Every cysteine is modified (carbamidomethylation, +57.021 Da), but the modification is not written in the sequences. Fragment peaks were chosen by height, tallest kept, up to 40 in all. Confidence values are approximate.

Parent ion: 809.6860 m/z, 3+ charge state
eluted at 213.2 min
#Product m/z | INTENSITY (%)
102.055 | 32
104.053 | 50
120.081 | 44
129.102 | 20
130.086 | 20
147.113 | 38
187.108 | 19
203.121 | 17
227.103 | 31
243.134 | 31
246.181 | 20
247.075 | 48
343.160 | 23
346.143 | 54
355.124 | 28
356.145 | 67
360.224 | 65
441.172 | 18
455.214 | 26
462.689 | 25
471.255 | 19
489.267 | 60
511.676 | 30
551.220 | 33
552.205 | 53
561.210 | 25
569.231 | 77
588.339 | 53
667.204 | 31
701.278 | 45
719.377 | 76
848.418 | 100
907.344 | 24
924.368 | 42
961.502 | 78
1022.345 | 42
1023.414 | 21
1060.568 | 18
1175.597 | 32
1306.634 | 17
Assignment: QQDS[Phospho]QPEEVMDVLEMVENVK
P(correct): 0.99
Error: -0.9 ppm; Bonds covered: 13 of 19; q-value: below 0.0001; Protein: Pinin (PNN, Q9H307); Residues: 378-397; Protein's organism: Homo sapiens; Order taken from the database: Q1-Q5, P6-E8
Interpreted peaks: 848.418 = y7; 961.502 = y8; 569.231 = b5-H3PO4; 719.377 = y6; 356.145 = internal PEE; 360.224 = y3; 489.267 = y4; 346.143 = internal VMD; 588.339 = y5; 104.053 = imm. M; 247.075 = internal MD; 701.278 = internal PEEVMD; 1022.345 = b8; 924.368 = b8-H3PO4; 147.113 = y1; 102.055 = imm. E; 1175.597 = y10; 667.204 = b5; 243.134 = internal LE; 227.103 = internal PE; 355.124 = b3-NH3; 455.214 = internal PEEV; 343.160 = internal VEN; 130.086 = y1-NH3; 246.181 = y2; 129.102 = y1-H2O; 471.255 = y4-H2O; 1060.568 = y9; 441.172 = b4-H3PO4; 1306.634 = y11

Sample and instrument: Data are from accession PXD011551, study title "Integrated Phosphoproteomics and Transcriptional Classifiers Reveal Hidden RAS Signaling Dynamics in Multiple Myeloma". The sample originates from Homo sapiens. Cells lysed in guanidine HCl, trypsin digested, desalted on C18, phosphopeptides enriched by Fe3+-IMAC; nanoLC 3.5 h gradient on C18, Q Exactive Plus, data-dependent HCD, label-free. Sample conditions: health: multiple myeloma; strain: AMO-1; extract: phosphopeptide enrichment (Fe3+-IMAC). Digested with trypsin. Fragmentation was carried out by HCD, with Q Exactive Plus as the instrument.